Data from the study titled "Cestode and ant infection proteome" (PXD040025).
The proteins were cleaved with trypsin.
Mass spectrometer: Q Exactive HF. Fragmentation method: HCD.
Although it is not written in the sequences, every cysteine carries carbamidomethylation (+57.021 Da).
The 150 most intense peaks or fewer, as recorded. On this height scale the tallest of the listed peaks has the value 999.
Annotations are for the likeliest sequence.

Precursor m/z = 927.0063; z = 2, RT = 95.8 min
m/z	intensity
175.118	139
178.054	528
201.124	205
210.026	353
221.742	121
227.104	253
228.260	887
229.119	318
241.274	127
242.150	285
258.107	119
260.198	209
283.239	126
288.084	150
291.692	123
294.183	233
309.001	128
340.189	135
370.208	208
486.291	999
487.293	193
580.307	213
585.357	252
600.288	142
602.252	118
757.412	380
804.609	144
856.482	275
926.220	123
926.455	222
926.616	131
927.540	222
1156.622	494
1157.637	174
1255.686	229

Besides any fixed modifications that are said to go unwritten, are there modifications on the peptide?
No, none.

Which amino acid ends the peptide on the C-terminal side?
Lysine (K)

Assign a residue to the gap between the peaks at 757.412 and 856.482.
The peaks are 99.070 apart, matching valine (V) with residue mass 99.068.

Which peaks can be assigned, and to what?
y2 (260.198), y4 (486.291), y5 (585.357), y7 (757.412), y8 (856.482), y11 (1156.622), y12 (1255.686), b2 (229.119), b5-H2O (580.307), a2 (201.124), internal-PE (227.104), internal-LQ (242.150), internal-PEL (340.189), internal-LQQ (370.208), y4 isotope (487.293)

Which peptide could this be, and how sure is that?
EVLQQVSNVVGDVPELK (confidence 0.99)

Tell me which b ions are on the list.
b2.

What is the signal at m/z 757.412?
m/z 757.412 represents y7, namely the last 7 residues (GDVPELK), charge 1+.

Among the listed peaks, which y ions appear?
y2, y4, y5, y7, y8, y11 and y12.